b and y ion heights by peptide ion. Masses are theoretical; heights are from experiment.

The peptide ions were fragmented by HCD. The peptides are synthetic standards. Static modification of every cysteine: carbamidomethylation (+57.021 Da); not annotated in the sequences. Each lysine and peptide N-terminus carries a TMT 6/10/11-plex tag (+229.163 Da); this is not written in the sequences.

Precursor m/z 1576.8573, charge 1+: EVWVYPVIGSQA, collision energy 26
[458.281,7.00] b(2)
[475.251,7.00] y(5)
[644.361,17.00] b(3)
[671.372,23.00] y(7)
[743.429,56.01] b(4)
[834.436,17.00] y(8)
[906.492,100.00] b(5)
[1102.613,27.00] b(7)
[1215.698,43.99] b(8)
[1272.719,10.00] b(9)
[1487.810,11.00] b(11)

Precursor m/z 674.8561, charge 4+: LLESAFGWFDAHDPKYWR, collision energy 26
[175.119,7.00] y(1)
[343.254,5.00] b(1)
[361.198,2.00] y(2)
[410.891,5.00] y(7)+++
[434.570,7.00] y(8)+++
[456.338,6.00] b(2)
[472.912,5.00] y(9)+++
[489.790,73.00] y(5)++
[521.935,20.00] y(10)+++
[524.262,1.00] y(3)
[547.303,11.00] y(6)++
[583.961,18.99] y(11)+++
[585.381,14.00] b(3)
[602.969,22.00] y(12)+++
[615.833,21.00] y(7)++
[651.351,34.01] y(8)++
[651.991,18.99] y(13)+++
[672.413,27.00] b(4)
[704.681,1.00] y(15)+++
[708.865,62.99] y(9)++
[743.450,79.98] b(5)
[779.409,2.00] b(16)+++
[782.399,100.00] y(10)++
[802.409,3.00] b(12)++
[841.435,2.00] b(17)+++
[859.922,18.99] b(13)++
[875.439,32.01] y(11)++
[890.518,26.00] b(6)
[903.949,68.99] y(12)++
[947.540,64.01] b(7)
[977.484,20.00] y(13)++
[978.572,20.00] y(5)
[1013.002,2.00] y(14)++
[1056.518,1.00] y(15)++
[1093.599,2.00] y(6)
[1133.619,10.00] b(8)
[1395.715,2.00] b(10)
[1466.752,1.00] b(11)

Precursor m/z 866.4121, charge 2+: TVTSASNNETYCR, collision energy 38
[175.119,42.99] y(1)
[331.218,100.00] b(1)
[335.150,11.00] y(2)
[430.286,64.99] b(2)
[498.213,16.00] y(3)
[531.334,41.99] b(3)
[599.261,46.00] y(4)
[618.366,37.99] b(4)
[689.403,39.99] b(5)
[728.303,13.00] y(5)
[776.435,23.00] b(6)
[842.346,13.00] y(6)
[890.478,25.00] b(7)
[956.389,11.00] y(7)
[1004.521,15.00] b(8)
[1043.421,22.00] y(8)
[1114.458,18.99] y(9)
[1133.564,18.99] b(9)
[1201.490,36.01] y(10)
[1234.611,10.00] b(10)
[1302.538,50.00] y(11)
[1401.606,29.00] y(12)

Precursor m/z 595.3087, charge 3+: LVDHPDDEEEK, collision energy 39
[343.254,12.00] b(1)
[347.708,10.00] b(4)++
[376.276,23.00] y(1)
[442.323,9.00] b(2)
[453.748,16.00] b(6)++
[505.318,25.00] y(2)
[511.261,16.00] b(7)++
[545.759,18.01] y(7)++
[557.350,100.00] b(3)
[575.783,7.00] b(8)++
[614.288,2.00] y(8)++
[634.361,22.00] y(3)
[640.304,2.00] b(9)++
[694.409,33.01] b(4)
[704.825,1.00] b(10)++
[763.404,13.00] y(4)
[878.430,16.00] y(5)
[993.457,13.00] y(6)
[1090.510,7.00] y(7)

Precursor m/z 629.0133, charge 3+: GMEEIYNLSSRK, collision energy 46
[287.192,23.00] b(1)
[376.276,40.99] y(1)
[418.232,23.00] b(2)
[547.275,47.00] b(3)
[676.317,100.00] b(4)
[706.441,3.00] y(4)
[789.401,36.01] b(5)
[819.525,4.00] y(5)
[933.568,6.00] y(6)
[952.465,6.00] b(6)
[1066.508,7.00] b(7)
[1096.631,8.00] y(7)

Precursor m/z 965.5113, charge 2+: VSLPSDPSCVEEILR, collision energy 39
[175.119,28.00] y(1)
[288.203,5.00] y(2)
[329.239,54.00] b(1)
[401.287,14.00] y(3)
[416.271,100.00] b(2)
[529.355,48.00] b(3)
[530.330,17.00] y(4)
[626.407,1.00] b(4)
[659.372,3.00] y(5)
[701.338,1.00] y(12)++
[713.440,4.00] b(5)
[758.441,3.00] y(6)
[828.466,42.99] b(6)
[918.471,2.00] y(7)
[1005.503,2.00] y(8)
[1012.551,3.00] b(8)
[1102.556,93.02] y(9)
[1172.582,2.00] b(9)
[1217.583,2.00] y(10)
[1304.615,2.00] y(11)
[1401.668,13.00] y(12)
[1514.752,1.00] y(13)
[1601.784,2.00] y(14)

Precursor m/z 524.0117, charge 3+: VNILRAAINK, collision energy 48
[329.239,30.00] b(1)
[376.276,40.99] y(1)
[413.279,15.00] b(5)++
[443.282,100.00] b(2)
[448.798,5.00] b(6)++
[484.316,10.00] b(7)++
[490.319,56.01] y(2)
[507.835,3.00] y(7)++
[540.858,6.00] b(8)++
[556.366,77.00] b(3)
[564.377,3.00] y(8)++
[597.880,4.00] b(9)++
[603.403,24.00] y(3)
[621.398,11.00] y(9)++
[669.450,21.00] b(4)
[674.440,17.00] y(4)
[745.477,18.01] y(5)
[896.588,3.00] b(6)

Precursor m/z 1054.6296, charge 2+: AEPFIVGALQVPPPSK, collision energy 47
[301.207,62.01] b(1)
[376.276,24.00] y(1)
[430.250,100.00] b(2)
[463.308,13.00] y(2)
[527.303,28.00] b(3)
[560.361,56.01] y(3)
[657.413,72.02] y(4)
[674.371,68.99] b(4)
[754.466,16.00] y(5)
[787.455,40.99] b(5)
[886.524,9.00] b(6)
[943.545,13.00] b(7)
[1014.582,9.00] b(8)
[1127.666,1.00] b(9)

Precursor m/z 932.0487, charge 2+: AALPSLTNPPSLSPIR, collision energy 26
[175.119,5.00] y(1)
[301.207,13.00] b(1)
[372.244,26.00] b(2)
[385.256,3.00] y(3)
[472.288,3.00] y(4)
[485.328,100.00] b(3)
[582.381,1.00] b(4)
[669.413,3.00] b(5)
[689.888,3.00] y(13)++
[782.497,8.00] b(6)
[866.509,24.00] y(8)
[883.545,7.00] b(7)
[980.552,6.00] y(9)
[997.588,21.00] b(8)
[1081.600,8.00] y(10)
[1281.716,2.00] y(12)
[1378.769,66.99] y(13)
[1391.810,2.00] b(12)
[1491.853,7.00] y(14)
[1562.890,7.00] y(15)
[1688.978,1.00] b(15)

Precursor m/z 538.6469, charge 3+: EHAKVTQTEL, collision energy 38
[132.102,26.00] y(1)
[248.639,20.00] b(2)++
[261.145,3.00] y(2)
[284.158,14.00] b(3)++
[359.213,18.99] b(1)
[362.192,4.00] y(3)
[462.787,100.00] b(4)++
[496.272,24.00] b(2)
[512.321,91.02] b(5)++
[562.845,66.02] b(6)++
[567.309,6.00] b(3)
[626.874,68.99] b(7)++
[677.398,24.00] b(8)++
[741.919,17.00] b(9)++

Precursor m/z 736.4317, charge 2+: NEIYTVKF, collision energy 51
[344.213,52.00] b(1)
[473.256,100.00] b(2)
[523.344,9.00] y(2)
[586.340,28.00] b(3)
[622.413,2.00] y(3)
[723.460,2.00] y(4)
[749.403,13.00] b(4)
[850.451,3.00] b(5)
[886.524,1.00] y(5)

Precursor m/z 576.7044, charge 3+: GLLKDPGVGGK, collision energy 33
[372.234,1.00] y(6)++
[376.276,1.00] y(1)
[400.276,1.00] b(2)
[433.297,1.00] y(2)
[435.812,2.00] b(4)++
[490.319,7.00] y(3)
[493.326,100.00] b(5)++
[570.363,4.00] b(7)++
[589.387,2.00] y(4)
[608.377,2.00] y(8)++
[619.897,4.00] b(8)++
[646.409,1.00] y(5)
[664.919,2.00] y(9)++
[743.461,35.01] y(6)
[985.645,2.00] b(5)

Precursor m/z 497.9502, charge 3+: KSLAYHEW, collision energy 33
[205.097,7.00] y(1)
[294.218,1.00] b(1)++
[334.140,2.00] y(2)
[337.734,1.00] b(2)++
[394.276,6.00] b(3)++
[429.794,39.99] b(4)++
[471.199,2.00] y(3)
[511.326,100.00] b(5)++
[579.855,21.00] b(6)++
[644.377,5.00] b(7)++
[858.581,3.00] b(4)
[1021.645,5.00] b(5)

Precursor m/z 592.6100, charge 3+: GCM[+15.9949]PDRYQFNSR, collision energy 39
[175.119,40.99] y(1)
[262.151,8.00] y(2)
[287.192,9.00] b(1)
[376.194,12.00] y(3)
[407.696,2.00] y(6)++
[447.222,38.99] b(2)
[481.723,3.00] b(6)++
[485.746,100.00] y(7)++
[523.262,38.99] y(4)
[543.260,72.02] y(8)++
[563.255,3.00] b(7)++
[591.786,26.00] y(9)++
[594.258,14.00] b(3)
[627.284,8.00] b(8)++
[651.321,31.01] y(5)
[700.818,3.00] b(9)++
[757.840,4.00] b(10)++
[806.337,3.00] b(5)
[814.384,37.01] y(6)